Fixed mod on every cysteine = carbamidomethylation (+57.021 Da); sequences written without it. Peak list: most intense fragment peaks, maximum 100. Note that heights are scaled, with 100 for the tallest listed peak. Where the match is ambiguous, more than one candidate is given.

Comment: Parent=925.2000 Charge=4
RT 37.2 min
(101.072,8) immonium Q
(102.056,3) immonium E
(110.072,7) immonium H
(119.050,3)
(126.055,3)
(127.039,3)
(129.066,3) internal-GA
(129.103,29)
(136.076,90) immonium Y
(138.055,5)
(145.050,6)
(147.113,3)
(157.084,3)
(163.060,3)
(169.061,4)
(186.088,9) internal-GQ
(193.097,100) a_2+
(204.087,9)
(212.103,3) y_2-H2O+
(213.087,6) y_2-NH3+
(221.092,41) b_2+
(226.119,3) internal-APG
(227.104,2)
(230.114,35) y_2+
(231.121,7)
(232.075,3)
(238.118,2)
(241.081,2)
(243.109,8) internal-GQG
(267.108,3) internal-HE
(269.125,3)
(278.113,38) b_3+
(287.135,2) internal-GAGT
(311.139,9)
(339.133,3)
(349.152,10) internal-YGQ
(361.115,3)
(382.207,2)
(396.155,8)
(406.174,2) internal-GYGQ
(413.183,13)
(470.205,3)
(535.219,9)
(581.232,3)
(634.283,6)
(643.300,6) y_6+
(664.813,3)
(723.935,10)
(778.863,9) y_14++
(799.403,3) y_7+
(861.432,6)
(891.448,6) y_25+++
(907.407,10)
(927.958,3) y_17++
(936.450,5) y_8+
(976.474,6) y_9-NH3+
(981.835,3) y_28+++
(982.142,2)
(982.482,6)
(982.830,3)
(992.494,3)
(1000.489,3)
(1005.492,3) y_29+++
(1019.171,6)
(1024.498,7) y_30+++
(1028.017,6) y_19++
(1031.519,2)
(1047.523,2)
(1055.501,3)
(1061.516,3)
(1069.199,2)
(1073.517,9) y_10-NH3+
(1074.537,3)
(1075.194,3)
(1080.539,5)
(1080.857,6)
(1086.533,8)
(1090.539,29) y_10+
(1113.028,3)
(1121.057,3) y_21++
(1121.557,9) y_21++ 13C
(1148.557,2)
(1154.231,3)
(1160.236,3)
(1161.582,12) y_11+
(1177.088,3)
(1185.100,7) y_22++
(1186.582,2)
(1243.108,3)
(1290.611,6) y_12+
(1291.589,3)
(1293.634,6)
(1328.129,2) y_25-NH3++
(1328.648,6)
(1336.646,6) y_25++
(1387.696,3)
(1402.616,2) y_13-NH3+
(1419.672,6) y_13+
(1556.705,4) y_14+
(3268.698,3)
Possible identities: {"GYGYGQGAGTLSTDKGESLGIKHEEAPGHRPTTNPN via the M+1 peak": "high, 90%"}
Modifications: none
Elemental formula: C157H242N48O56
Calculated monoisotopic mass: 3695.7564 Da
Cleavages seen: 19 of 35
Protein: Cysteine and glycine-rich protein 1 (CSRP1, P21291)
Position in protein: 70-105
Taxon: Homo sapiens
Measured neutral mass: 3696.771 Da (M+1 peak)
Order not fixed by the main ion series: G1-Y2, Y4-Q6, G9-L11, S12-D14, G16-E17, S18-L19, G20-K22, P27-G28, P31-N34, P35-N36

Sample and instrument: The sample was obtained from Homo sapiens. Experimental condition: material: peripheral blood mononuclear cells; treatment: inflammatory stimulation plus dexamethasone; extract: nuclear proteins; method: Q Exactive LC-MS/MS. The data were collected using HCD fragmentation.